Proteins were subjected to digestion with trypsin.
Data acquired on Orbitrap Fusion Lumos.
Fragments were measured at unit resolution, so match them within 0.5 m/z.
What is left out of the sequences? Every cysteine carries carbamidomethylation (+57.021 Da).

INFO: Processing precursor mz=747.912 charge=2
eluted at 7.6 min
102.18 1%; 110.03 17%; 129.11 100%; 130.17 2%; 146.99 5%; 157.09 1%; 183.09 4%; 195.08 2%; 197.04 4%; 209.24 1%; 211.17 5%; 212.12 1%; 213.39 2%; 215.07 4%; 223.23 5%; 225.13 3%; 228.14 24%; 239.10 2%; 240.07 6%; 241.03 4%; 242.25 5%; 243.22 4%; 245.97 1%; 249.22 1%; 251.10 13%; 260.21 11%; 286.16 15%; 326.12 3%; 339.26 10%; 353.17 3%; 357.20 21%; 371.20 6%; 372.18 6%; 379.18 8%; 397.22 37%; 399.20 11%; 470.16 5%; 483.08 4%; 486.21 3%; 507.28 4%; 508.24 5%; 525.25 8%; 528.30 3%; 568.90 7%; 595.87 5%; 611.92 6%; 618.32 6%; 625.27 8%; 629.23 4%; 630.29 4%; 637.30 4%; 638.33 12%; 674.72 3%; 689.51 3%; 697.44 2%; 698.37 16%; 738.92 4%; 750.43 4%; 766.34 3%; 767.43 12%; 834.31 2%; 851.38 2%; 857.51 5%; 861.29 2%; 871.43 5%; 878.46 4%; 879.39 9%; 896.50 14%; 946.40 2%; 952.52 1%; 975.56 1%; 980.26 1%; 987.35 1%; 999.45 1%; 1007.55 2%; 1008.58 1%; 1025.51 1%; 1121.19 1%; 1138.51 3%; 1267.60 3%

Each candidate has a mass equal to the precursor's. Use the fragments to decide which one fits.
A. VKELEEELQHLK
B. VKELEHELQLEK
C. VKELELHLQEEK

The peptide is VKELEEELQHLK (A). Matched b and y fragment ions: 18 for A, 11 for B and 10 for C.

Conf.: 99%
Labelled peaks: 110.03: immonium H, 129.11: y1-H2O, 146.99: y1, 211.17: b2-NH3, 228.14: b2, 242.25: y2-H2O, 260.21: y2, 339.26: b3-H2O, 357.20: b3, 379.18: y3-H2O, 397.22: y3, 470.16: b4, 507.28: y4-H2O, 508.24: y4-NH3, 525.25: y4, 638.33: y5, 698.37: y11^2, 738.92: p-H2O^2, 750.43: y6-NH3, 767.43: y6, 857.51: b7, 878.46: y7-H2O, 879.39: y7-NH3, 896.50: y7, 952.52: b8-H2O, 1138.51: y9, 1267.60: y10